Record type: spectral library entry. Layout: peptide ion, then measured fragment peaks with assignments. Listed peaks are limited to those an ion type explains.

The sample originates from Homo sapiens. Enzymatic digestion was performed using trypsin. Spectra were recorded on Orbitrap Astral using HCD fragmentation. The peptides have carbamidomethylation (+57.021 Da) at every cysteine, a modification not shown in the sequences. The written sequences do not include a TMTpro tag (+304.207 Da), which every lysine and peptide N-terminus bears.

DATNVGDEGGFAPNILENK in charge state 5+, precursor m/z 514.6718
1) mass=120.080;height=98 (imm(F))
2) mass=173.056;height=9 (int. GD)
3) mass=184.108;height=11 (int. PN-CO)
4) mass=212.102;height=85 (int. PN)
5) mass=243.135;height=8 (int. LE)
6) mass=245.077;height=10 (int. DE)
7) mass=272.123;height=7 (int. VGD)
8) mass=283.140;height=8 (int. APN)
9) mass=284.087;height=5 (int. GDE-H2O)
10) mass=302.098;height=8 (int. GDE)
11) mass=305.214;height=21 (whole tag)
12) mass=325.186;height=44 (int. PNI)
13) mass=359.118;height=5 (int. GDEG)
14) mass=396.224;height=8 (int. APNI)
15) mass=420.241;height=44 (b1)
16) mass=438.271;height=11 (int. PNIL)
17) mass=451.318;height=40 (y1)
18) mass=463.281;height=6 (a2)
19) mass=491.277;height=40 (b2)
20) mass=548.335;height=20 (y2-NH3)
21) mass=565.362;height=61 (y2)
22) mass=566.337;height=29 (y7^2)
23) mass=567.312;height=9 (int. PNILE)
24) mass=574.315;height=20 (b3-H2O)
25) mass=592.325;height=25 (b3)
26) mass=601.853;height=7 (y8^2)
27) mass=676.392;height=11 (y3-H2O)
28) mass=677.381;height=11 (y3-NH3)
29) mass=678.376;height=8 (a4)
30) mass=688.363;height=6 (b4-H2O)
31) mass=694.403;height=54 (y3)
32) mass=706.367;height=100 (b4)
33) mass=790.462;height=6 (y4-NH3)
34) mass=805.436;height=23 (b5)
35) mass=807.489;height=34 (y4)
36) mass=862.459;height=10 (b6)
37) mass=920.570;height=7 (y5)
38) mass=1220.568;height=9 (b10)
Conf.: 0.99

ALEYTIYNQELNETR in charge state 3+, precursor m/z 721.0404
1) mass=136.075;height=100 (imm(Y))
2) mass=175.119;height=23 (y1)
3) mass=243.108;height=8 (int. NQ)
4) mass=244.091;height=6 (int. NE)
5) mass=258.110;height=5 (int. QE)
6) mass=259.144;height=5 (y2-NH3)
7) mass=276.167;height=23 (y2)
8) mass=305.214;height=9 (whole tag)
9) mass=376.251;height=17 (b1)
10) mass=489.340;height=18 (b2)
11) mass=502.223;height=5 (y4-NH3)
12) mass=519.256;height=17 (y4)
13) mass=618.377;height=78 (b3)
14) mass=632.333;height=23 (y5)
15) mass=761.375;height=19 (y6)
16) mass=781.438;height=31 (b4)
17) mass=864.477;height=54 (b5-H2O)
18) mass=872.409;height=17 (y7-NH3)
19) mass=882.486;height=44 (b5)
20) mass=889.444;height=7 (y7)
21) mass=977.560;height=5 (b6-H2O)
22) mass=1003.480;height=20 (y8)
23) mass=1149.508;height=12 (y9-NH3)
24) mass=1166.538;height=45 (y9)
25) mass=1262.601;height=5 (y10-NH3)
Conf.: 0.99

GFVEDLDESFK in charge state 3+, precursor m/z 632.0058
1) mass=120.080;height=53 (imm(F))
2) mass=451.319;height=94 (y1)
3) mass=509.303;height=57 (b2)
4) mass=598.386;height=33 (y2)
5) mass=608.370;height=45 (b3)
6) mass=667.410;height=12 (y3-H2O)
7) mass=685.419;height=13 (y3)
8) mass=737.420;height=22 (b4)
9) mass=852.441;height=100 (b5)
Conf.: 0.99

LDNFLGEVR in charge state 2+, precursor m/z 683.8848
1) mass=112.087;height=10 (imm(R-NH3))
2) mass=120.080;height=29 (imm(F))
3) mass=158.093;height=14 (y1-NH3)
4) mass=175.119;height=53 (y1)
5) mass=230.076;height=6 (int. DN)
6) mass=257.161;height=14 (y2-NH3)
7) mass=262.118;height=5 (int. NF)
8) mass=274.187;height=89 (y2)
9) mass=286.140;height=7 (int. GEV)
10) mass=300.154;height=5 (int. LGE)
11) mass=305.215;height=14 (whole tag)
12) mass=375.204;height=6 (int. NFL)
13) mass=377.146;height=8 (int. DNF)
14) mass=390.301;height=7 (a1)
15) mass=403.229;height=6 (y3)
16) mass=418.299;height=9 (b1)
17) mass=460.250;height=5 (y4)
18) mass=533.324;height=21 (b2)
19) mass=573.336;height=5 (y5)
20) mass=647.369;height=29 (b3)
21) mass=674.886;height=7 (precursor-H2O^2)
22) mass=675.375;height=9 (precursor-NH3^2)
23) mass=720.403;height=12 (y6)
24) mass=794.441;height=30 (b4)
25) mass=817.423;height=14 (y7-NH3)
26) mass=834.447;height=100 (y7)
27) mass=949.479;height=13 (y8)
28) mass=1065.588;height=11 (a7)
29) mass=1093.583;height=14 (b7)
Conf.: 0.99

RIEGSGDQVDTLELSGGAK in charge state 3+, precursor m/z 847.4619
1) mass=217.081;height=9 (int. DT)
2) mass=305.216;height=12 (whole tag)
3) mass=461.313;height=14 (b1)
4) mass=510.274;height=100 (b7^2)
5) mass=522.361;height=12 (y2)
6) mass=574.303;height=16 (b8^2)
7) mass=579.375;height=11 (y3)
8) mass=636.396;height=50 (y4)
9) mass=681.350;height=51 (b10^2)
10) mass=705.429;height=17 (y5-H2O)
11) mass=722.881;height=22 (b11-H2O^2)
12) mass=723.425;height=41 (y5)
13) mass=731.871;height=83 (b11^2)
14) mass=788.418;height=14 (b12^2)
15) mass=830.463;height=15 (b5-NH3)
16) mass=852.941;height=52 (b13^2)
17) mass=1019.549;height=24 (b7)
18) mass=1147.596;height=9 (b8)
19) mass=1246.682;height=10 (b9)
Conf.: 0.99